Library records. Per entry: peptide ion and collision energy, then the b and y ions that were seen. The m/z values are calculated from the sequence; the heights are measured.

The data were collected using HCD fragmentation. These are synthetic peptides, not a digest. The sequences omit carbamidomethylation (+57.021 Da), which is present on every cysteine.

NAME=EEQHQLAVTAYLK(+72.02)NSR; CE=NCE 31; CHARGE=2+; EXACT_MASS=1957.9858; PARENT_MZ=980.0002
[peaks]
175.119(12) "y1"
259.092(7) "b2"
262.151(8) "y2"
376.194(18) "y3"
387.151(14) "b3"
468.233(1) "b8^2"
524.210(59) "b4"
576.310(16) "y4"
652.269(62) "b5"
689.394(19) "y5"
718.399(2) "y12^2"
765.353(40) "b6"
786.928(19) "y13^2"
836.390(31) "b7"
850.958(1) "y14^2"
852.457(33) "y6"
915.479(2) "y15^2"
923.495(31) "y7"
935.458(15) "b8"
1024.542(89) "y8"
1036.506(7) "b9"
1107.543(2) "b10"
1123.611(70) "y9"
1194.648(100) "y10"
1270.606(5) "b11"
1307.732(93) "y11"
1383.690(1) "b12"
1435.790(60) "y12"
1572.849(10) "y13"
1583.806(1) "b13"
1700.908(1) "y14"
1784.881(1) "b15"

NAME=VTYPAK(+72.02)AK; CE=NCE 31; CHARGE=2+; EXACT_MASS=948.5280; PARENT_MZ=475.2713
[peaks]
147.113(11) "y1"
201.123(34) "b2"
218.150(3) "y2"
293.682(24) "y5^2"
366.700(1) "b6^2"
375.213(16) "y6^2"
402.219(1) "b7^2"
418.266(16) "y3"
489.303(13) "y4"
532.277(6) "b5"
586.356(100) "y5"
749.419(45) "y6"
803.430(1) "b7"
850.467(16) "y7"

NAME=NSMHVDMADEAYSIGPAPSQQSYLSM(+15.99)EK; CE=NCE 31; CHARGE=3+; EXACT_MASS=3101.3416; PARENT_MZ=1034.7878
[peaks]
147.113(14) "y1"
212.099(3) "y3^2"
276.155(6) "y2"
333.123(6) "b3"
423.191(11) "y3"
470.182(2) "b4"
501.194(3) "b9^2"
510.223(21) "y4"
565.716(14) "b10^2"
569.250(7) "b5"
601.234(23) "b11^2"
623.307(19) "y5"
657.306(100) "y11^2"
684.277(2) "b6"
692.824(17) "y12^2"
726.282(32) "b13^2"
741.351(60) "y13^2"
769.861(40) "y14^2"
786.370(5) "y6"
811.335(8) "b15^2"
815.317(11) "b7"
826.403(8) "y15^2"
869.919(13) "y16^2"
873.402(3) "y7"
886.355(7) "b8"
951.451(5) "y17^2"
1001.382(20) "b9"
1001.461(22) "y8"
1129.519(13) "y9"
1130.424(23) "b10"
1201.461(43) "b11"
1210.043(1) "y22^2"
1216.551(4) "y10"
1313.604(39) "y11"
1364.525(13) "b12"
1384.641(1) "y12"
1385.620(2) "y25^2"
1451.557(1) "b13"
1481.694(32) "y13"
1538.716(24) "y14"
1564.641(4) "b14"
1621.662(8) "b15"
1789.752(2) "b17"

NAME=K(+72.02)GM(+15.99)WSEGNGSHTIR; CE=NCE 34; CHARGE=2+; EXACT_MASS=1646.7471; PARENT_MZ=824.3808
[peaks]
175.119(35) "y1"
258.145(41) "b2"
288.203(15) "y2"
389.251(27) "y3"
405.180(62) "b3"
526.310(19) "y4"
591.260(7) "b4"
613.342(7) "y5"
670.363(24) "y6"
784.406(17) "y7"
841.427(75) "y8"
970.470(50) "y9"
1057.502(100) "y10"
1243.581(74) "y11"
1447.638(11) "y13"

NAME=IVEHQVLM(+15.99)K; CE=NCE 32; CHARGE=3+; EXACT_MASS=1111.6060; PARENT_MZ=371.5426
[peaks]
147.113(68) "y1"
213.160(23) "b2"
294.148(25) "y2"
304.164(2) "b5^2"
317.683(1) "y5^2"
386.213(99) "y6^2"
407.232(25) "y3"
450.734(62) "y7^2"
479.261(12) "b4"
500.268(100) "y8^2"
506.301(20) "y4"
607.320(3) "b5"
634.359(20) "y5"
706.388(14) "b6"
771.418(18) "y6"

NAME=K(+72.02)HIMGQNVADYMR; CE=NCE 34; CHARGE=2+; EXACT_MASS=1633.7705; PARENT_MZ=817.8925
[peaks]
175.119(12) "y1"
306.159(2) "y2"
338.182(100) "b2"
384.197(1) "b6^2"
441.219(1) "b7^2"
451.266(37) "b3"
469.223(27) "y3"
582.307(4) "b4"
584.250(4) "y4"
639.328(1) "b5"
649.305(1) "y11^2"
655.287(6) "y5"
717.834(10) "y12^2"
754.355(3) "y6"
767.387(2) "b6"
868.398(7) "y7"
881.430(2) "b7"
980.498(1) "b8"
996.457(4) "y8"
1051.535(1) "b9"
1053.478(34) "y9"
1166.562(2) "b10"
1184.519(59) "y10"
1297.603(49) "y11"
1329.626(1) "b11"
1434.662(2) "y12"
1460.666(1) "b12"

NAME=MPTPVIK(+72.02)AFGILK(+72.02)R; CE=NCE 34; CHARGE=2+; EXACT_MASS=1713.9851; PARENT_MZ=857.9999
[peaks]
175.119(20) "y1"
229.101(13) "b2"
330.148(52) "b3"
375.235(7) "y2"
427.201(1) "b4"
488.319(7) "y3"
526.269(6) "b5"
538.827(2) "y8^2"
595.369(5) "y9^2"
601.403(2) "y4"
639.353(3) "b6"
658.425(26) "y5"
693.429(20) "y11^2"
743.953(4) "y12^2"
792.480(3) "y13^2"
805.493(43) "y6"
839.470(3) "b7"
876.530(72) "y7"
1076.646(81) "y8"
1189.730(62) "y9"
1288.799(17) "y10"
1385.851(100) "y11"
1486.899(26) "y12"
1583.952(6) "y13"

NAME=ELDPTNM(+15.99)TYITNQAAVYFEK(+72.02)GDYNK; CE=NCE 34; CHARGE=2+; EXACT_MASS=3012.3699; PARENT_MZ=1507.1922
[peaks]
261.156(23) "y2"
424.219(39) "y3"
596.267(89) "y5"
796.384(100) "y6"
925.426(25) "y7"
1072.495(66) "y8"
1235.558(89) "y9"
1405.663(39) "y11"